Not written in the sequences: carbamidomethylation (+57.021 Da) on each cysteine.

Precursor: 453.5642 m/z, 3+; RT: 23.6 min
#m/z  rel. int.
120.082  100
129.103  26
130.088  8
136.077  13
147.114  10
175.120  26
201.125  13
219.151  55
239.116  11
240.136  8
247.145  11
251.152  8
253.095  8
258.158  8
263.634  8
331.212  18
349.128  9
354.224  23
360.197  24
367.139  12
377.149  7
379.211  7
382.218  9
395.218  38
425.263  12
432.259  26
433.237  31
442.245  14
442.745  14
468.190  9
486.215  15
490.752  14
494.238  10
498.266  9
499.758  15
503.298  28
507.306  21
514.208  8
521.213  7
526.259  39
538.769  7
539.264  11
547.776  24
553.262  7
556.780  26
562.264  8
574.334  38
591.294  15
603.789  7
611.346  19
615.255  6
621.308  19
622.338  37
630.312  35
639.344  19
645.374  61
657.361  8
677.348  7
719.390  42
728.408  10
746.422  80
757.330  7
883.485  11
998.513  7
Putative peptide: VFNDHTAAATGVR [0.99]
Explained intensity: 58%
Bonds covered: 11 of 12
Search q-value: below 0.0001
Protein: Pre-mRNA-processing factor 19 (LOC113504409, A0A7E5WP71)
Protein positions: 464-476
Organism: Trichoplusia ni
Precursor neutral mass: 1357.671 Da
Stretches of unproven order: G11-V12
Explained peaks:
175.120 y1
331.212 y3
432.259 y4
503.298 y5
574.334 y6
645.374 y7
746.422 y8
883.485 y9
442.245 y9++
998.513 y10
499.758 y10++
556.780 y11++
630.312 y12++
247.145 b2
728.408 y8-H2O
433.237 y9-H2O++
490.752 y10-H2O++
547.776 y11-H2O++
621.308 y12-H2O++
219.151 a2
239.116 int(HT)
253.095 int(DH)
367.139 int(NDH)
377.149 int(FND)
468.190 int(NDHT)
514.208 int(FNDH)
120.082 F immonium
442.745 y9++ 13C

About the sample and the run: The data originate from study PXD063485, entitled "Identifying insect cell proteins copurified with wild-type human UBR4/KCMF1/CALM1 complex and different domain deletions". The sample is from Trichoplusia ni. Sample conditions: strain: High Five cells; material: purified recombinant human UBR4/KCMF1/CALM1 complex with copurified insect proteins; extract: HisTrap affinity and size-exclusion purification. Proteolysis: trypsin. Fragmentation by HCD; spectra measured on Orbitrap Exploris 480.